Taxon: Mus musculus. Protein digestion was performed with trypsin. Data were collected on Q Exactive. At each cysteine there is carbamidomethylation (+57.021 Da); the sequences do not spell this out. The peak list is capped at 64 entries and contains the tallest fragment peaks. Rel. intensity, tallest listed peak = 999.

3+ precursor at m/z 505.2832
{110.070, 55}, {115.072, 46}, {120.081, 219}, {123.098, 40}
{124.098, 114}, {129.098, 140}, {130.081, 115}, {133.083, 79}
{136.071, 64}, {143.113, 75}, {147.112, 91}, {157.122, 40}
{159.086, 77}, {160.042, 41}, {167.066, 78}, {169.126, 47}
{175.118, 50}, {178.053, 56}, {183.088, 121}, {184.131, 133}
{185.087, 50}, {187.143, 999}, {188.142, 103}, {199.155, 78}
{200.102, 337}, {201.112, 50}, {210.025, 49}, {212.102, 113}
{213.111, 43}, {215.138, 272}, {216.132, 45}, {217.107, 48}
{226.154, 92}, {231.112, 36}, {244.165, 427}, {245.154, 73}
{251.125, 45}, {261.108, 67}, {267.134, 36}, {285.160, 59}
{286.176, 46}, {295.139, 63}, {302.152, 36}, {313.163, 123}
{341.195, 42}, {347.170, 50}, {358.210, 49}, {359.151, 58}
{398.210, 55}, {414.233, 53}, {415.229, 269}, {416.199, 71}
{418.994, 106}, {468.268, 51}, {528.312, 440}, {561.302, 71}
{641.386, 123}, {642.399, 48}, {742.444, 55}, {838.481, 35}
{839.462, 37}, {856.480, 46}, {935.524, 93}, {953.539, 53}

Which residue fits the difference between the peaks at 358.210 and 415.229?
The gap is 57.019, which matches glycine (G), residue mass 57.021.

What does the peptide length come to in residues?
14 residues.

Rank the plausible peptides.
1) TLAQFPNTLLGNPK | very high

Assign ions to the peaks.
immonium F = 120.081, y1 = 147.112, a2 = 187.143, int AQ = 200.102, int PN = 212.102, b2 = 215.138, y2-18 = 226.154, y2 = 244.165, b3 = 286.176, int AQF = 347.170, y3 = 358.210, b4 = 414.233, y4 = 415.229, y9-18^2 = 468.268, y5 = 528.312, b5 = 561.302, y7 = 742.444, y8-18 = 838.481, y8-17 = 839.462, y8 = 856.480, y9-18 = 935.524, y9 = 953.539

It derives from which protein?
Potassium voltage-gated channel subfamily A member 1 (Kcna1, P16388), residues 54 to 67.